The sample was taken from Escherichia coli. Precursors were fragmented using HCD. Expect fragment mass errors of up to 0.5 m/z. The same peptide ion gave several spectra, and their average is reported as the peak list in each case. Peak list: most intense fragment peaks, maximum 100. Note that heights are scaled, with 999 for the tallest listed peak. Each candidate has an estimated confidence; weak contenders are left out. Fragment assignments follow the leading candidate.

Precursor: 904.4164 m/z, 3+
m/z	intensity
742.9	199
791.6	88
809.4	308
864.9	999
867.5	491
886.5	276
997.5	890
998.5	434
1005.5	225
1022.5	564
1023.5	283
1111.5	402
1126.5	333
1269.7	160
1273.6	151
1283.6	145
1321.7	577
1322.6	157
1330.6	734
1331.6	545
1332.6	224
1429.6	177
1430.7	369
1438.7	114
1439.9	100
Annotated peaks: y8 = 997.5, y11 = 1330.6, b11 = 1022.5, y11 M+1 = 1331.6, y8 M+1 = 998.5, y9 = 1126.5, y6 or b9 = 809.4, b11 M+1 = 1023.5, b11-17 = 1005.5, y12 = 1429.6, y10 = 1273.6, y23-17^2+ or y23-18^2+ = 1283.6, b15 = 1438.7
Sequences that fit:
#1 GAGAFGGYQVNPYVGFEMGYDWLGR: probable
Modified residues: none | Formula: C126H171N31O35S | Cleavages seen: 6 of 24 | Species: Escherichia coli | Residues the ladder does not order: G1-N11, P12-Y13, M18-R25